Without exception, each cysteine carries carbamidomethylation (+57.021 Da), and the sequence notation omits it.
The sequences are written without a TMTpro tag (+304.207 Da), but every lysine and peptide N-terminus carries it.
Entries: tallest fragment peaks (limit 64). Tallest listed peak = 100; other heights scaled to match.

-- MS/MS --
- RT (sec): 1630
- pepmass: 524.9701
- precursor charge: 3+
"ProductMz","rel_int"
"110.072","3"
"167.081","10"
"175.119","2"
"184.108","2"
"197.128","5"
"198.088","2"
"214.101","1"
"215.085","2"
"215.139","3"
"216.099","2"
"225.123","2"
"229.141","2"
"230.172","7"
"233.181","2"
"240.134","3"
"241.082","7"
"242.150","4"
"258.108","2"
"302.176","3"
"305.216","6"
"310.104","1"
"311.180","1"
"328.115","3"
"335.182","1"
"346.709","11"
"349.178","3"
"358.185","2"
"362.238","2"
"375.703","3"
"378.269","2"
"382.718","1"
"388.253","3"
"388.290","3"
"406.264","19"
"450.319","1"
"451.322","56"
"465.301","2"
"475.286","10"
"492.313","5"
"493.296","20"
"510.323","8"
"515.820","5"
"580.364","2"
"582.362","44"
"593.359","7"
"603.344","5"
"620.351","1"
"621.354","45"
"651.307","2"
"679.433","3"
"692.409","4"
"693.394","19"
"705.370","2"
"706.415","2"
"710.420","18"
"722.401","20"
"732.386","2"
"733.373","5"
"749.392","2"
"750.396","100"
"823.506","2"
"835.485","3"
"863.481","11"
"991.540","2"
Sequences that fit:
#1 TSQEIQMK (50%)
#2 TSQELQMK (50%)
These differ only by I and L, which have the same mass.
Marked peaks for the leading candidate: internal-SQ-H2O = 198.088, internal-SQ = 216.099, internal-IQ = 242.150, internal-QE = 258.108, whole tag = 305.216, a1 = 378.269, b1 = 406.264, y1 = 451.322, a2 = 465.301, b2-H2O = 475.286, b2 = 493.296, y2 = 582.362, a3 = 593.359, b3-H2O = 603.344, b3 = 621.354, y3-H2O = 692.409, y3-NH3 = 693.394, y3 = 710.420, a4 = 722.401, b4-H2O = 732.386, b4-NH3 = 733.373, b4 = 750.396, y4 = 823.506, a5 = 835.485, b5 = 863.481, b6 = 991.540

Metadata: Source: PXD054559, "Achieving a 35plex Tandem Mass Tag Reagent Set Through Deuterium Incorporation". Sample origin: Homo sapiens. The sample: material: cells. Protein cleavage by trypsin. Precursors were fragmented using HCD.